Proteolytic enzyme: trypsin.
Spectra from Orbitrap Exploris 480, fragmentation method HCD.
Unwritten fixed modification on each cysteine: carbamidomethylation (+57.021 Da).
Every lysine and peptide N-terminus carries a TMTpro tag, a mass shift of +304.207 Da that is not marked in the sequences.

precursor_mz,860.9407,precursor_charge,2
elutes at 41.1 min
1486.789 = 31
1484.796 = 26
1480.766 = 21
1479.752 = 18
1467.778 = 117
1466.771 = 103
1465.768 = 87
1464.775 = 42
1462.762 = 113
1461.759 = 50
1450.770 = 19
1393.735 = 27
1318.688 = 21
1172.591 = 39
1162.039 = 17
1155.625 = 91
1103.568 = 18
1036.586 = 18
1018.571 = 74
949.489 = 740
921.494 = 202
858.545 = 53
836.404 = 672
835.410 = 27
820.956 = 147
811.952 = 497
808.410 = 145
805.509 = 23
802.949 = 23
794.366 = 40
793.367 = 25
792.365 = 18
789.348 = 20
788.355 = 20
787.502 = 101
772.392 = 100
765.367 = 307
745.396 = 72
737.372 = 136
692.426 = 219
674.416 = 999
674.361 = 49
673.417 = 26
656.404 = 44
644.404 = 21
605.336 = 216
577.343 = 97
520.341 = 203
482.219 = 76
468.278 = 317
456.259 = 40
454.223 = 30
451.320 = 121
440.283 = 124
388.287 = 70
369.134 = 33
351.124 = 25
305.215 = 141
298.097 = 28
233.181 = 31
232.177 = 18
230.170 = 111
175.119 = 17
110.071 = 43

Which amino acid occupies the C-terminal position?
It is lysine (K).

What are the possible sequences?
YHCAIPGS(ph)K
Match confidence: very strong
Lower-ranked matches: none close

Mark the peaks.
110.07	imm H
298.10	internal HC
305.22	tag ion
369.13	internal HCA
440.28	a1
451.32	y1
468.28	b1
482.22	internal HCAI
520.34	y2-H3PO4
577.34	a2
605.34	b2
674.42	y4-H3PO4
737.37	a3
765.37	b3
772.39	y4
787.50	y5-H3PO4
808.41	a4
811.95	precursor-H3PO4 2+
836.40	b4
858.55	y6-H3PO4
921.49	a5
949.49	b5
1018.57	y7-H3PO4
1103.57	b7
1155.63	y8-H3PO4
1172.59	b8-H3PO4

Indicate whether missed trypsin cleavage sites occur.
There are none.

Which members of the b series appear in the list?
b1, b2, b3, b4, b5 and b7.